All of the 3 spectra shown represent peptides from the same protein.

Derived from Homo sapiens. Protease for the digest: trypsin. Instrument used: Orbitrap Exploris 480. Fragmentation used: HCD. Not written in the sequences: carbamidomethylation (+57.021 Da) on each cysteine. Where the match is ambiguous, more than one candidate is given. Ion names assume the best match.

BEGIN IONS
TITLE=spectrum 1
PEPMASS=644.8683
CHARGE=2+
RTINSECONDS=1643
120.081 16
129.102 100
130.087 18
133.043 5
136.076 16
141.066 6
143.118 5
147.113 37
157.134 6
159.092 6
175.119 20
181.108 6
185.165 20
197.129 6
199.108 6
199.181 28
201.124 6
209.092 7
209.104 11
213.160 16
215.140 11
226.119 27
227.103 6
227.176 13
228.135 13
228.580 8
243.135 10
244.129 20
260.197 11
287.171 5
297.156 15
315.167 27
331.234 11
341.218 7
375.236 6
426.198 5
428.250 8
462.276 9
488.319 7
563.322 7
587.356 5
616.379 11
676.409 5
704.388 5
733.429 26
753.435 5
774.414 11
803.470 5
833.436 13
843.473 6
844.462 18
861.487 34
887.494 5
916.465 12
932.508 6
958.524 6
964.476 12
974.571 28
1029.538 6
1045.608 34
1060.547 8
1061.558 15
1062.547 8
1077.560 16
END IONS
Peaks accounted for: y1 +K at 147.113 | y2 +L at 260.197 | y3 +A at 331.234 | y4 +M at 462.276 | y5 +T at 563.322 | y6 +L at 676.409 | y7 +G at 733.429 | y8 +Q at 861.487 | y9 +I at 974.571 | y10 +A at 1045.608 | y11^2 +K at 587.356 | b2 +DK at 244.129 | b3 +A at 315.167 | b4 +I at 428.250 | b10 at 1029.538 | y1-H2O at 129.102 | y1-NH3 at 130.087 | y8-H2O at 843.473 | y8-NH3 at 844.462 | b2-H2O at 226.119 | b2-NH3 at 227.103 | b3-H2O at 297.156 | a3 at 287.171 | internal LT-H2O at 197.129 | internal LT at 215.140
Call: DKAIQGLTMALK
Confidence: confident, 99%

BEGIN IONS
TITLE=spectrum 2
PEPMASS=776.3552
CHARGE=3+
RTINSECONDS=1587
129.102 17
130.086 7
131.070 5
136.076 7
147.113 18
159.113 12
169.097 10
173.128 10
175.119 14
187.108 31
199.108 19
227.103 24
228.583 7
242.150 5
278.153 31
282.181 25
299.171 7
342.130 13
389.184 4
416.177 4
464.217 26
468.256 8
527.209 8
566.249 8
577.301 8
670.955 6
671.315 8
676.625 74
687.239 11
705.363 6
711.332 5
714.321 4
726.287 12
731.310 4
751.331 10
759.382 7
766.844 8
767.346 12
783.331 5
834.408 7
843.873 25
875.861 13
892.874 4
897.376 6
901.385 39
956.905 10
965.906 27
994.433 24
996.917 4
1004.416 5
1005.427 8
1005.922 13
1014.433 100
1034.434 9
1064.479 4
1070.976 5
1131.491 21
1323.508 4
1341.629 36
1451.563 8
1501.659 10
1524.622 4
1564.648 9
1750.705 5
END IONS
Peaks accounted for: y1 +K at 147.113 | y2 +M at 278.153 | y4 +GE at 464.217 | y5 +I at 577.301 | y6 +Q at 705.363 | y7 +E at 834.408 | y8 +C at 994.433 | y9 +H at 1131.491 | y9^2 at 566.249 | y11 +PL at 1341.629 | y11^2 at 671.315 | y12 +C at 1501.659 | y12^2 at 751.331 | y14^2 +GQ at 843.873 | y15^2 +D at 901.385 | y16^2 +E at 965.906 | y17^2 +P at 1014.433 | y17^3 at 676.625 | y18^2 +L at 1070.976 | y18^3 at 714.321 | b2 +VS at 187.108 | y1-H2O at 129.102 | y1-NH3 at 130.086 | y3-H2O at 389.184 | y15-NH3^2 at 892.874 | y16-H2O^2 at 956.905 | y17-H2O^2 at 1005.427 | y17-NH3^2 at 1005.922 | b2-H2O at 169.097 | b3-H2O at 282.181 | a2 at 159.113 | internal PE-CO at 199.108 | internal PE at 227.103 | internal QI at 242.150 | internal QIG at 299.171 | internal PED at 342.130 | internal PEDGQ at 527.209 | internal PEDGQC at 687.239
Call: VSLPEDGQCPLHCEQIGEMK
Confidence: confident, 99%

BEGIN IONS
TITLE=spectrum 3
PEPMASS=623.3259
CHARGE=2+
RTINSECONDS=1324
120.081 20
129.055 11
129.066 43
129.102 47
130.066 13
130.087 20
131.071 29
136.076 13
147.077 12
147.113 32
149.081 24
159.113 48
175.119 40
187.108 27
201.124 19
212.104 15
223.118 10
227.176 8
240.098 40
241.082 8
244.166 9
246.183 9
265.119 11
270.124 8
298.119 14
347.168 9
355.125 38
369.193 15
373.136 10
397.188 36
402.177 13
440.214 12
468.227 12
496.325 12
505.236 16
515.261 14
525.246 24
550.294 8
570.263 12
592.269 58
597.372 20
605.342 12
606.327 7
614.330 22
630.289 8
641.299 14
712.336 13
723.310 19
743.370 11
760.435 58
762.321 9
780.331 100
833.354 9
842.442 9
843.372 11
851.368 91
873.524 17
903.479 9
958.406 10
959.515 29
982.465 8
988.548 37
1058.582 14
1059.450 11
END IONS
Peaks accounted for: y1 +K at 147.113 | y2 +V at 246.183 | y4 +HL at 496.325 | y5 +T at 597.372 | y6 +Y at 760.435 | y7 +I at 873.524 | y8 +D at 988.548 | b3 +EQD at 373.136 | y1-H2O at 129.102 | y1-NH3 at 130.087 | y9-NH3^2 at 550.294 | b2-H2O at 240.098 | b2-NH3 at 241.082 | b3-H2O at 355.125 | b8-H2O at 982.465 | internal YTH at 402.177 | internal IYTH at 515.261 | Imm-Y at 136.076
Call: EQDIYTHLVK
Confidence: confident, 99%

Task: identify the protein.
CDK5 regulatory subunit-associated protein 2 (CDK5RAP2, Q96SN8).